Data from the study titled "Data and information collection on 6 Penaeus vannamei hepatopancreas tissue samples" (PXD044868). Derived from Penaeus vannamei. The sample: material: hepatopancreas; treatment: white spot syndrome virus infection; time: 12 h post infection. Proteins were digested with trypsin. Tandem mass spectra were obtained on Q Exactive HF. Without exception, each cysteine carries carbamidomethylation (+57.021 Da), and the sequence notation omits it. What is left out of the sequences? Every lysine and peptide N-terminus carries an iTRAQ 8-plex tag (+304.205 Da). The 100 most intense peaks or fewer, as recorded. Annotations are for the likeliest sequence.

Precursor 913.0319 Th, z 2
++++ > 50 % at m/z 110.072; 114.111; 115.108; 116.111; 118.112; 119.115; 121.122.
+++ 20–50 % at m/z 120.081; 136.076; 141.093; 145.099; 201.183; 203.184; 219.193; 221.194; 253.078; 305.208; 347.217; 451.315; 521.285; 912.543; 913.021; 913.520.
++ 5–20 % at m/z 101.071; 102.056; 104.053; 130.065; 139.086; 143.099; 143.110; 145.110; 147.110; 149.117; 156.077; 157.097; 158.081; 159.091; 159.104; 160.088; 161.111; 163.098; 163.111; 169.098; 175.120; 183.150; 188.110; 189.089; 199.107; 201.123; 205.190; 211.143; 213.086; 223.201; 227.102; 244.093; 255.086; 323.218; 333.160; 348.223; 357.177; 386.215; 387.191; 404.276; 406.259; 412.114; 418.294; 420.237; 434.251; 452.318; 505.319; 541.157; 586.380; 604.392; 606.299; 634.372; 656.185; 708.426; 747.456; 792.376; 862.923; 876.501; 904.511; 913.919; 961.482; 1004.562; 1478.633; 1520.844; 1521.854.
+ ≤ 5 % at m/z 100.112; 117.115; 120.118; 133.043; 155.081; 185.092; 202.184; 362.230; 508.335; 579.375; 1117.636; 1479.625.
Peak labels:
y1	451.315
y2	579.375
y3	708.426
b1	406.259
b2	521.285
b3	634.372
b4	747.456
b5	876.501
b6	1004.562
b7	1117.636
precursor-17(2+)	904.511
precursor(2+)	913.021
imm Q	101.071
imm E	102.056
tag reporter	114.111
tag reporter	115.108
tag reporter	116.111
tag reporter	117.115
tag reporter	118.112
tag reporter	119.115
tag reporter	120.118
tag reporter	121.122
y1 M+1	452.318
precursor(2+) M+1	913.520
Rank 1: TDLLEQIEQK
Confidence in the match: highly likely, 90%
Modified residues: only the fixed ones; Intensity explained: 43%; Cleavages seen: 9 of 9; Species: Penaeus vannamei; Observed mass: 1824.049 Da